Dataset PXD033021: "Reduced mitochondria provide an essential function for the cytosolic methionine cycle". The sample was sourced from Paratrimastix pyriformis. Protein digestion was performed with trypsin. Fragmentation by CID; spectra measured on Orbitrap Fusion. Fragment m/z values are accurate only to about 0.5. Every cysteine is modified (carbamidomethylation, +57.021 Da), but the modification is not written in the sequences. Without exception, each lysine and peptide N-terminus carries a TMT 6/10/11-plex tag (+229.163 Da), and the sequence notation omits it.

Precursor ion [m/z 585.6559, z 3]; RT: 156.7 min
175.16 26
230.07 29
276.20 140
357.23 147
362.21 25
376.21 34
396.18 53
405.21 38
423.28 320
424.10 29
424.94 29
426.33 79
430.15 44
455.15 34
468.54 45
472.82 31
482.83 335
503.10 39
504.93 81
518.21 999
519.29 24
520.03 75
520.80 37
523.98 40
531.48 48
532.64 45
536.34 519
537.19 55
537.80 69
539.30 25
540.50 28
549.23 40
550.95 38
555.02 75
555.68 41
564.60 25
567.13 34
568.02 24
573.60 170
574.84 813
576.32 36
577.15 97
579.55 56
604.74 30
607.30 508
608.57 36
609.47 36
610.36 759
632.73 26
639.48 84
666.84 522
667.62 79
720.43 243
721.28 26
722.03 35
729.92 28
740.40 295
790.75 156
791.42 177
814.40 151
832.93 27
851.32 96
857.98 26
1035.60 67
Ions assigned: {"b7++": 518.21, "b8++": 574.84, "b9++": 610.36, "b10++": 666.84, "y4": 536.34, "y5": 607.30, "b6++": 482.83, "y3": 423.28, "b11++": 740.40, "y6": 720.43, "y7": 791.42, "b12++": 790.75, "y2": 276.20, "b5": 851.32, "b7": 1035.60, "y4 isotope": 537.19, "y7++": 396.18, "b2": 430.15, "y3-H2O": 405.21, "y3 isotope": 424.10, "y6 isotope": 721.28, "y1": 175.16}
First choice: EAYEELALAIFTR
Certainty: 99%
Close rivals: nothing close
Calculated monoisotopic mass: 1753.9453 Da
Explained intensity: 74%
Bond coverage: 9 of 12
Source protein: WD40 repeat protein (PAPYR_4165, A0ABQ8UMS2)
Position in protein: 733-745